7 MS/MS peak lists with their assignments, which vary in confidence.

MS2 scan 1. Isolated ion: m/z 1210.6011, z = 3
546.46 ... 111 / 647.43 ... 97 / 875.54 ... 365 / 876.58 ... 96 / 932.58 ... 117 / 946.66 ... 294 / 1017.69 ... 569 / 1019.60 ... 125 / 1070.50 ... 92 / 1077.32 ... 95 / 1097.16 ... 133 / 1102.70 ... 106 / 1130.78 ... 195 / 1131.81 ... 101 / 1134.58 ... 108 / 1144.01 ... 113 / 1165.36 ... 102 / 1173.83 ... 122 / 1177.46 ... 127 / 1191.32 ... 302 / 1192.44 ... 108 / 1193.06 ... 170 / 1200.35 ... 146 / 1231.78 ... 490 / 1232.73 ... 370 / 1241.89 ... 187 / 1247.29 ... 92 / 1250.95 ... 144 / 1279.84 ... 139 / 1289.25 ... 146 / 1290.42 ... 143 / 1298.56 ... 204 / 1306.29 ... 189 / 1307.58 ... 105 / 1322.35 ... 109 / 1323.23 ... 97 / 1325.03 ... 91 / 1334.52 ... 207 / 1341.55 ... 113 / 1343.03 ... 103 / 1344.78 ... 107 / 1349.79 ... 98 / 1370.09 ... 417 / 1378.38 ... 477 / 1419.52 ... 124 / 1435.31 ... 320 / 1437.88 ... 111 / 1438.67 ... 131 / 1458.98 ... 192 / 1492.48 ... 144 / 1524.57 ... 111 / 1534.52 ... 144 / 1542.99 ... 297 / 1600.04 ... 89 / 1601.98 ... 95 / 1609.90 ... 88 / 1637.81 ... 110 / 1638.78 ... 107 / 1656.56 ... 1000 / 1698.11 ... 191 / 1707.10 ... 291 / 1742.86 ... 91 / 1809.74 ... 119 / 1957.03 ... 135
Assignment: LFN[Deamidated]GDTLLGSTTTDNSGNFSQNITLAADLTNITAK
Certainty: 75%
Peak assignments:
546.46: y5
647.43: y6
875.54: b8 or y8
932.58: b9
946.66: y9
1017.69: y10
1019.60: b10
1097.16: y21^2
1102.70: b11-18
1130.78: y11
1131.81: y11 M+1
1134.58: b22-18^2
1191.32: b23-18^2
1200.35: b23^2
1231.78: y12
1232.73: y12 M+1
1241.89: b24-18^2
1250.95: b24^2
1306.29: y25^2
1307.58: b25^2
1343.03: b26^2
1344.78: y13
1349.79: y26^2
1378.38: b27^2 or y27^2
1437.88: b14
1458.98: y14
1492.48: b29^2
1542.99: b30^2
1600.04: b31^2
1656.56: b32^2
1698.11: b33-18^2
1707.10: b33^2
1957.03: b19

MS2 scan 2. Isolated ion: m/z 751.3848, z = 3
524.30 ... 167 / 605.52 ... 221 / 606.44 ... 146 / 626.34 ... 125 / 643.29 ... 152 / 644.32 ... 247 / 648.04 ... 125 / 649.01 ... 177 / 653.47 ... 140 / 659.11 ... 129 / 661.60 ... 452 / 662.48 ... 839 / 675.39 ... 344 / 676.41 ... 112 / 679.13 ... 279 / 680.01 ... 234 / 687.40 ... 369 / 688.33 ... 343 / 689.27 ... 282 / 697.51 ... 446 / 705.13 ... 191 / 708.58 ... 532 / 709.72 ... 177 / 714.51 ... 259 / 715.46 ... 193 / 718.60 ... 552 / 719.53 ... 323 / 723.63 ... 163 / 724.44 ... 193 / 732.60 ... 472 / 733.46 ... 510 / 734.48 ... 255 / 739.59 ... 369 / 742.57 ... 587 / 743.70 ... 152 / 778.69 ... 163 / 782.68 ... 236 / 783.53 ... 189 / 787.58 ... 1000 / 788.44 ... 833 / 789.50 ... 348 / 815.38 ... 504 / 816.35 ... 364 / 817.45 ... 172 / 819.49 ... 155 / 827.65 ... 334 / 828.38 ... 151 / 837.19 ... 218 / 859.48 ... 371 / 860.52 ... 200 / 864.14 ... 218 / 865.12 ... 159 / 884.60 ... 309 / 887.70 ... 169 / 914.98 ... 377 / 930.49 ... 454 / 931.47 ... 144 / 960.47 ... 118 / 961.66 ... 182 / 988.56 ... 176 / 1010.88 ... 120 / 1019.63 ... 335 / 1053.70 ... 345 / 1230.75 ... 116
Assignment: TLTYTVASGQN[Deamidated]GQAAINETALK
Certainty: 80%
Peak assignments:
675.39: y6
676.41: y6 M+1
697.51: b14^2
708.58: y14^2
787.58: y16^2
819.49: b8-18
859.48: y8
860.52: y8 M+1
887.70: y18^2
930.49: y9
931.47: y9 M+1
961.66: b19^2
1019.63: y20^2
1053.70: b21^2
1230.75: y12

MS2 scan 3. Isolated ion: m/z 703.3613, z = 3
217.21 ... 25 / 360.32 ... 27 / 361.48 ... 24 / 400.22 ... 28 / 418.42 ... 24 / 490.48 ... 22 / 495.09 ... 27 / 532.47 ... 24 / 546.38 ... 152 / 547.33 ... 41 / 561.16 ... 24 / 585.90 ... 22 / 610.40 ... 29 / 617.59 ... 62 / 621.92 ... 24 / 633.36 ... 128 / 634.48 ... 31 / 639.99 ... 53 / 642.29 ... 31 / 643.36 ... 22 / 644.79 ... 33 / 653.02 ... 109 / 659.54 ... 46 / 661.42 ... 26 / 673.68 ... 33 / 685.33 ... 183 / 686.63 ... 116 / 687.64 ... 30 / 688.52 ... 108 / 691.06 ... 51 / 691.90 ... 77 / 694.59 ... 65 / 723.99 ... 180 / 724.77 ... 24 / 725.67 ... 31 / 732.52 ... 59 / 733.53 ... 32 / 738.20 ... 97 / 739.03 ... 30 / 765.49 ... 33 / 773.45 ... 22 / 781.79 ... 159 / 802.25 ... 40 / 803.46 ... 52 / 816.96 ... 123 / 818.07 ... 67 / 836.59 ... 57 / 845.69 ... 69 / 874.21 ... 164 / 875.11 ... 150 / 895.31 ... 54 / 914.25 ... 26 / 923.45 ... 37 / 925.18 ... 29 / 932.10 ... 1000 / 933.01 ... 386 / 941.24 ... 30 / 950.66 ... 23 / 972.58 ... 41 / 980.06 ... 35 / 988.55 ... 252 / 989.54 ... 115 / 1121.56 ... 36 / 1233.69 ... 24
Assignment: ATQDADAYGQVLAAVSGAGTIK via the M+1 peak
Certainty: 85%
Peak assignments:
418.42: y4
546.38: y6
547.33: y6 M+1
633.36: y7
634.48: y7 M+1
653.02: b13^2
688.52: b14^2
732.52: y8
733.53: y8 M+1
738.20: b15^2
781.79: b16^2
803.46: y9
874.21: b19^2
1233.69: b12

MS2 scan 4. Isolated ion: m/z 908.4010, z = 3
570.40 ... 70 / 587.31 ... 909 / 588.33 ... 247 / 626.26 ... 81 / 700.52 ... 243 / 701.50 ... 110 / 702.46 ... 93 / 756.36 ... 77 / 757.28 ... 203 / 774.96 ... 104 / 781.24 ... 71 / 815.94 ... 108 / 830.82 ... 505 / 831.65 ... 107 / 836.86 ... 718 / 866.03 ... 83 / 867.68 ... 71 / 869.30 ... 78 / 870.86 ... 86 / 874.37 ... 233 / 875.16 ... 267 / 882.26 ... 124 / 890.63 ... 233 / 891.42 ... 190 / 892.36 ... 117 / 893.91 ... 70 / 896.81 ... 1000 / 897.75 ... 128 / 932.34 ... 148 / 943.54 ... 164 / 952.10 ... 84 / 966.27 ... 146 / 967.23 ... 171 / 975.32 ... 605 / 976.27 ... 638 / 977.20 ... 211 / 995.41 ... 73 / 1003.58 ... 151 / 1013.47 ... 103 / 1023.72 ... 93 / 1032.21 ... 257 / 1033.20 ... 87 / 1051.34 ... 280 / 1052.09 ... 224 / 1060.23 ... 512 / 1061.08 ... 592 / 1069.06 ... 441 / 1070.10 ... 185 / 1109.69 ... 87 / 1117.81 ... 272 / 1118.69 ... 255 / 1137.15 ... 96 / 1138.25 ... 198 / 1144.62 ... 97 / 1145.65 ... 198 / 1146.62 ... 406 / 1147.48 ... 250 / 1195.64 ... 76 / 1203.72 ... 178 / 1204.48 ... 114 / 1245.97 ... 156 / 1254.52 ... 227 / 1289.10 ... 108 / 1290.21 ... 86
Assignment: TDTNGN[Deamidated]GISDSKESGNSDNELPAGTNK
Certainty: 75%
Other possibilities: TDTN[Deamidated]GNGISDSKESGNSDNELPAGTNK (confidence 10%)
These differ only in where the modification sits.
Peak assignments (first sequence):
570.40: y6-17
587.31: y6
588.33: y6 M+1
700.52: y7
701.50: y7 M+1
756.36: b8-18
757.28: b8-17
830.82: y16^2
836.86: y25^3
874.37: y17^2
943.54: y9
975.32: y19^2
976.27: b10
977.20: b10 M+1
1003.58: b20-18^2
1032.21: y20^2
1060.23: b21-18^2 or y21^2
1069.06: b21^2
1117.81: b22^2 or y22^2
1145.65: y11
1146.62: y23^2
1203.72: y24^2
1289.10: b26^2

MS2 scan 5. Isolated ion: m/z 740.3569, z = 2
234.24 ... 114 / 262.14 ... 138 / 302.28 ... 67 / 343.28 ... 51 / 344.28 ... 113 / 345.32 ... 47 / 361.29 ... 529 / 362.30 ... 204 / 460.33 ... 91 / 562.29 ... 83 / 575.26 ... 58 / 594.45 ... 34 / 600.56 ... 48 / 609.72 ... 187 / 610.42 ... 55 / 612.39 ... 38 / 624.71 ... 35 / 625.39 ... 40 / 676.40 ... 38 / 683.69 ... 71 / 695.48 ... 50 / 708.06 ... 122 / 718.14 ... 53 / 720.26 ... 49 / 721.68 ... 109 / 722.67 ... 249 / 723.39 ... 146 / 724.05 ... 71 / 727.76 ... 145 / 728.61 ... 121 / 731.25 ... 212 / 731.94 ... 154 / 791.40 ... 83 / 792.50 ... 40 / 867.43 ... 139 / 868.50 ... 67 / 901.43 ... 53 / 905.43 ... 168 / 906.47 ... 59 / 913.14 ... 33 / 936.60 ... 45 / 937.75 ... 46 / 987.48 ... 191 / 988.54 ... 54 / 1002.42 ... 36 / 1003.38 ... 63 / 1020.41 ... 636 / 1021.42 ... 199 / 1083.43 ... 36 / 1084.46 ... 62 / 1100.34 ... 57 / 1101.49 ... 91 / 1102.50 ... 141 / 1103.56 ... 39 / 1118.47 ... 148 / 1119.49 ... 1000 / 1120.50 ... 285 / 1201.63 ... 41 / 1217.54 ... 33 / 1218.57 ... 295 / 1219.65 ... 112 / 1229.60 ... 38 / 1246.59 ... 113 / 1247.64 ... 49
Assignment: NFVVDNN[Deamidated]NSIQSK
Certainty: 75%
Other possibilities: NFVVDNNN[Deamidated]SIQSK (confidence 15%); NFVVDN[Deamidated]NNSIQSK (confidence 5%)
These differ only in where the modification sits.
Peak assignments (first sequence):
234.24: y2
262.14: b2
343.28: b3-18
344.28: y3-18 or b3-17
361.29: b3
460.33: b4
562.29: y5
575.26: b5
609.72: y11^2
676.40: y6
731.25: precursor-18^2
791.40: y7
792.50: y7 M+1
901.43: b8-17
905.43: y8
906.47: y8 M+1
987.48: b9-18
1002.42: y9-18
1003.38: y9-17
1020.41: y9
1021.42: y9 M+1
1101.49: b10-17 or y10-18
1102.50: y10-17
1103.56: y10-17 M+1
1118.47: b10
1119.49: y10
1120.50: y10 M+1
1201.63: y11-17
1218.57: y11
1219.65: y11 M+1
1229.60: b11-17
1246.59: b11
1247.64: b11 M+1

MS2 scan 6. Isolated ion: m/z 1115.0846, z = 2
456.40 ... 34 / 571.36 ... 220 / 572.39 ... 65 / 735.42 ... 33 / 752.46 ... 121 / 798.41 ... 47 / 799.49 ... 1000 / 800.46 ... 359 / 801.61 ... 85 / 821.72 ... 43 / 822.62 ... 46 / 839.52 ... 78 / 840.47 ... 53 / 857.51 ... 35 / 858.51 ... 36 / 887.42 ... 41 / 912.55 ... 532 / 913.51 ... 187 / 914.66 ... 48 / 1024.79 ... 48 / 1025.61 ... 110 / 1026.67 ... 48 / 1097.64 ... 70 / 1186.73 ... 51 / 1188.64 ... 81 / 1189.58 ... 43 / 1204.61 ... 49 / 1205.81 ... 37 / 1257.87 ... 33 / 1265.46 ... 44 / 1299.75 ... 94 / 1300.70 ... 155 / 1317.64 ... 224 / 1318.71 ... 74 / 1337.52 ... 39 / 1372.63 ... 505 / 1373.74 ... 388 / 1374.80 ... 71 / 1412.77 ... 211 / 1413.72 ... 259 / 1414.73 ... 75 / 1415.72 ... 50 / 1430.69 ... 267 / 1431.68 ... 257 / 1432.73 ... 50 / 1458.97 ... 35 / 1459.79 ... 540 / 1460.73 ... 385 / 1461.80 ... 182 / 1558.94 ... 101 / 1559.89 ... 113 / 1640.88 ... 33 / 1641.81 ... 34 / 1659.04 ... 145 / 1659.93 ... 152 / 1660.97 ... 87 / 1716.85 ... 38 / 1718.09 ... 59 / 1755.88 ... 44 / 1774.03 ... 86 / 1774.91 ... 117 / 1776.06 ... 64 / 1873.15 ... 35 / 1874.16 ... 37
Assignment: NEIVGGTVSPSYILPMPGLQ[Deamidated]R
Certainty: 90%
Peak assignments:
571.36: y5
572.39: y5 M+1
752.46: b8-18
799.49: y7
800.46: y7 M+1
839.52: b9-18
857.51: b9
887.42: y17^2
912.55: y8
913.51: y8 M+1
1025.61: y9
1026.67: y9 M+1
1186.73: b12-18
1188.64: y10
1189.58: y10 M+1
1204.61: b12
1205.81: b12 M+1
1299.75: b13-18
1300.70: b13-17
1317.64: b13
1318.71: b13 M+1
1372.63: y12
1373.74: y12 M+1
1412.77: b14-18
1413.72: b14-17
1414.73: b14-17 M+1
1430.69: b14
1431.68: b14 M+1
1459.79: y13
1460.73: y13 M+1
1558.94: y14
1559.89: y14 M+1
1640.88: b16-18
1659.04: b16
1659.93: y15
1660.97: y15 M+1
1716.85: y16
1755.88: b17
1774.03: y17
1774.91: y17 M+1
1873.15: y18
1874.16: y18 M+1

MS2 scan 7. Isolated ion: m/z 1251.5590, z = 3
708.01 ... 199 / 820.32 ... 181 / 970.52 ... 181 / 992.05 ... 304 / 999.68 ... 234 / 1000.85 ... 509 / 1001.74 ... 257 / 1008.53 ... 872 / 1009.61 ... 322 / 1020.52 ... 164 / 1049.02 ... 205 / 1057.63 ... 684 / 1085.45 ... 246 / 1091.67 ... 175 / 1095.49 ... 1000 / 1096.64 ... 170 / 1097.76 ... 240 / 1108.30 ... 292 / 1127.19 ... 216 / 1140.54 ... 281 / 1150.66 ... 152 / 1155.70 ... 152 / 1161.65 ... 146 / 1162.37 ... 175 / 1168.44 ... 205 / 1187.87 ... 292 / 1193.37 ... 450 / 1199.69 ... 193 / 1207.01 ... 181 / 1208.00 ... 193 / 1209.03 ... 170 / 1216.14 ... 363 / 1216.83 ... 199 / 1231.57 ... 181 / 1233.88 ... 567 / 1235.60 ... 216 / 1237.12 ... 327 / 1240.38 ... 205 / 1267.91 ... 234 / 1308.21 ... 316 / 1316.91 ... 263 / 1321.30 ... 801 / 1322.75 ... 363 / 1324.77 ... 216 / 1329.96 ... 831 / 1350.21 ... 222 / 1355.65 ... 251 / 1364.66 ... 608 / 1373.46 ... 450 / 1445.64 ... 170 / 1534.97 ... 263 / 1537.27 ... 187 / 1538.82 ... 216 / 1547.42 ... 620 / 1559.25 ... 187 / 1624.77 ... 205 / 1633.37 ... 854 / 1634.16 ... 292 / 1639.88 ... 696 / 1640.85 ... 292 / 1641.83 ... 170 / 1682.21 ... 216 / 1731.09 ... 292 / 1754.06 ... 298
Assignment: TGNTNGDSDHTAISHFSQ[Deamidated]EITTDNISPEYQSQTR
Certainty: 30%
Other possibilities: TGNTN[Deamidated]GDSDHTAISHFSQEITTDNISPEYQSQTR (confidence 20%)
These differ only in where the modification sits.
Peak assignments (first sequence):
992.05: b19-18^2
1000.85: b19^2
1008.53: y8
1009.61: y8 M+1
1057.63: b20^2
1095.49: y9
1096.64: y9 M+1
1108.30: b21^2
1216.14: b23^2
1322.75: y11
1329.96: b25^2
1373.46: b26^2
1538.82: y13
1547.42: y27^2
1633.37: y29^2
1639.88: y14
1640.85: y14 M+1

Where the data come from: The study covers Bathymodiolus thermophilus and Bathymodiolus azoricus. Sample details: material: gill tissue. The peptides come from proteins digested with trypsin. Fragment masses are of low resolution, good to about 0.5 m/z.